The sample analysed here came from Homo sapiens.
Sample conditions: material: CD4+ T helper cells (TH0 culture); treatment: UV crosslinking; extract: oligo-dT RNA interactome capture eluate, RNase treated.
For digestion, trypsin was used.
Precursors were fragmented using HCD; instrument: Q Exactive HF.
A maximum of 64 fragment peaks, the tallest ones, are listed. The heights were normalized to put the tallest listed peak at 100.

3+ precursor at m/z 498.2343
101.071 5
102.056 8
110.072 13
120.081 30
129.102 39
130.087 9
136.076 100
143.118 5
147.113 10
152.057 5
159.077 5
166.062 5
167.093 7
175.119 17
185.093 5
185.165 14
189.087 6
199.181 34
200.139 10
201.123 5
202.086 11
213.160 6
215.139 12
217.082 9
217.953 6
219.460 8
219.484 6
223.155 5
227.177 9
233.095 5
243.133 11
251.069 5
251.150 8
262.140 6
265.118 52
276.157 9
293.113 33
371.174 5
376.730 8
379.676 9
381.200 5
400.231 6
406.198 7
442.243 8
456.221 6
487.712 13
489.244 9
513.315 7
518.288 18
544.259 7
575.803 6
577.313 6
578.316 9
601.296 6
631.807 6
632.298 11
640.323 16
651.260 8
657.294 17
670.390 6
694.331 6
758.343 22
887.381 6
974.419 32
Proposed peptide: YELISETGGSH(cam)DK
Conf.: highly likely, 85%
Modifications: carbamidomethylation on H11 | Molecular formula: C63H97N17O25 | Monoisotopic mass: 1491.6842 Da | Share of listed intensity explained: 60% | Bond coverage: 9 of 12
Interpreted peaks:
101.071 5 = unassigned
102.056 8 = E immonium
110.072 13 = H immonium
120.081 30 = unassigned
129.102 39 = y1-H2O
130.087 9 = y1-NH3
136.076 100 = Y immonium
143.118 5 = unassigned
147.113 10 = y1
152.057 5 = unassigned
159.077 5 = internal TG
166.062 5 = unassigned
167.093 7 = unassigned
175.119 17 = unassigned
185.093 5 = unassigned
185.165 14 = unassigned
189.087 6 = internal SE-CO
199.181 34 = internal LI-CO
200.139 10 = unassigned
201.123 5 = internal IS
202.086 11 = unassigned
213.160 6 = unassigned
215.139 12 = internal EL-CO
217.082 9 = internal SE
217.953 6 = unassigned
219.460 8 = unassigned
219.484 6 = unassigned
223.155 5 = unassigned
227.177 9 = internal LI
233.095 5 = unassigned
243.133 11 = internal EL
251.069 5 = unassigned
251.150 8 = unassigned
262.140 6 = y2
265.118 52 = a2
276.157 9 = unassigned
293.113 33 = b2
371.174 5 = unassigned
376.730 8 = unassigned
379.676 9 = y7²⁺
381.200 5 = unassigned
400.231 6 = unassigned
406.198 7 = b3
442.243 8 = unassigned
456.221 6 = y3
487.712 13 = y9²⁺
489.244 9 = unassigned
513.315 7 = unassigned
518.288 18 = unassigned
544.259 7 = y10²⁺
575.803 6 = unassigned
577.313 6 = unassigned
578.316 9 = unassigned
601.296 6 = unassigned
631.807 6 = unassigned
632.298 11 = unassigned
640.323 16 = unassigned
651.260 8 = unassigned
657.294 17 = y6
670.390 6 = unassigned
694.331 6 = unassigned
758.343 22 = y7
887.381 6 = y8
974.419 32 = y9